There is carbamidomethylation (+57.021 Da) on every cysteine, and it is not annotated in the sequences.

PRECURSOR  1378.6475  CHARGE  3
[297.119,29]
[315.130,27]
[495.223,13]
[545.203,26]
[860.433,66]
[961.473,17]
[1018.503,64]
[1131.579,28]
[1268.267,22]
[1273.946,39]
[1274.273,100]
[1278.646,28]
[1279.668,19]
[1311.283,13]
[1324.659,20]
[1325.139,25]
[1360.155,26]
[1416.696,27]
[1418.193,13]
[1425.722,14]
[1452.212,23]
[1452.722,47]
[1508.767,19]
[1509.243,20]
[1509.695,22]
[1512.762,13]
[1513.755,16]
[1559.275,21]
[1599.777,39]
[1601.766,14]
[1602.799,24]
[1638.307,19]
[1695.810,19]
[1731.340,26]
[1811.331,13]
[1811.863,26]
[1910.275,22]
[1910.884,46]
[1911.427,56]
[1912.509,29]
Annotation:
mz,ion
860.433,y8
961.473,y9
1018.503,y10
1131.579,y11
1278.646,y12
1425.722,y13
1512.762,y14
1599.777,y15
1360.155,y26²⁺
1416.696,y27²⁺
1452.212,y28²⁺
1508.767,y29²⁺
1559.275,y30²⁺
1602.799,y31²⁺
1638.307,y32²⁺
1695.810,y33²⁺
1731.340,y34²⁺
1811.331,y35²⁺
1273.946,y37³⁺
315.130,b3
297.119,b3-H2O
495.223,b5-H2O
545.203,int. PTCAD
1274.273,y37³⁺ isotope
1452.722,y28²⁺ isotope
1513.755,y14 isotope
Plausible peptides:
1) EGQPTCADASTLALATGDHWNGPAISSFFLGTPTAEVMGR (good, 90%)
Formula: C179H273N49O60S2
Calculated monoisotopic mass: 4132.9259 Da
Mass error: -1.3 ppm
Matched intensity: 69%

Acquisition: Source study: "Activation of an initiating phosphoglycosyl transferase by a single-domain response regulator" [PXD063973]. Taxon: Myxococcus xanthus DK 1622. Sample conditions: strain: DK1622 background; material: cells. Protease: trypsin. The fragmentation method was HCD, and the measurements were made on Orbitrap Exploris 480.